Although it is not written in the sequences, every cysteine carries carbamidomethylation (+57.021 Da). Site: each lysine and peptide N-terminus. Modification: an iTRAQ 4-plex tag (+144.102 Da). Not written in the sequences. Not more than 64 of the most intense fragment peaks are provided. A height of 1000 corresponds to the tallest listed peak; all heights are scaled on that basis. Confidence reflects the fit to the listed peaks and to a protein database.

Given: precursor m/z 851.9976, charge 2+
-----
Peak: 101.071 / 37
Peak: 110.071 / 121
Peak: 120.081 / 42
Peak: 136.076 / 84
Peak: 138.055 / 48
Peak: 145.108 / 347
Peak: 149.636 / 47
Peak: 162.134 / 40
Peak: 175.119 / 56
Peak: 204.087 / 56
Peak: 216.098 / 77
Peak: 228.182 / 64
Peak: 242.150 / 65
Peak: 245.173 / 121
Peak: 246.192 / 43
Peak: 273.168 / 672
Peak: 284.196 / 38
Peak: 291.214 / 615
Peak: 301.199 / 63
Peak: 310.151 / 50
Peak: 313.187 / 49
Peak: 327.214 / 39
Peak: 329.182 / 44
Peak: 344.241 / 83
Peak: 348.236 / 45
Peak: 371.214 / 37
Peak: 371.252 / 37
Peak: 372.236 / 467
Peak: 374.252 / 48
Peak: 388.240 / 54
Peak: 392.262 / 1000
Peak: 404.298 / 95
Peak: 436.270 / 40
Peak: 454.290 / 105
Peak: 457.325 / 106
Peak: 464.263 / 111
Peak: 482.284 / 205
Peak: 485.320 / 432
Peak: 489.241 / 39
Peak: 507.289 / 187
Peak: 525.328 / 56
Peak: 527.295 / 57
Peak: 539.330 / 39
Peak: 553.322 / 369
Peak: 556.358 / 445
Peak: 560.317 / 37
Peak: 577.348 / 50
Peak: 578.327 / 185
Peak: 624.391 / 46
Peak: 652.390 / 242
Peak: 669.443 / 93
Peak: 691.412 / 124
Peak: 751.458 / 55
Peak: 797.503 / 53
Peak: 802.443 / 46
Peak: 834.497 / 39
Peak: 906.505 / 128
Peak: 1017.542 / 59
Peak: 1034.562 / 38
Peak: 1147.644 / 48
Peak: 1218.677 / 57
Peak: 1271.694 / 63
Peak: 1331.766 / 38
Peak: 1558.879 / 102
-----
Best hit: QVLALQSQLADTK, probability 0.99
Chemical formula: C69[13C]6H131N19[15N]2O23
Error: -3.7 ppm
Bonds covered: 11 of 12
From protein: Myosin-10 (Myh10, Q61879)
Location: 1365-1377
Taxon: Mus musculus
Precursor neutral mass: 1701.981 Da
What each peak is: 392.262 -> y2 | 273.168 -> b1 | 291.214 -> y1 | 372.236 -> b2 | 556.358 -> b4 | 485.320 -> b3 | 145.108 -> tag ion | 507.289 -> y3 | 578.327 -> y4 | 906.505 -> y7 | 691.412 -> y5 | 245.173 -> a1 | 457.325 -> a3 | 669.443 -> b5 | 344.241 -> a2 | 216.098 -> internal QS | 242.150 -> internal LQ | 1017.542 -> y8-NH3 | 1218.677 -> y10 | 797.503 -> b6 | 313.187 -> internal ALQ | 1147.644 -> y9 | 374.252 -> y2-H2O | 802.443 -> y6-NH3 | 329.182 -> internal LQS | 539.330 -> b4-NH3 | 284.196 -> internal VLA | 1034.562 -> y8 | 1331.766 -> y11 | 560.317 -> y4-H2O | 101.071 -> Imm-Q

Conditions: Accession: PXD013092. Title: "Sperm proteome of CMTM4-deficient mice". The sample derives from Mus musculus. Sample conditions: material: sperm; itraq mix: Cmtm4 knockout and wild type. Digestion protease: trypsin. Source instrument: Q Exactive.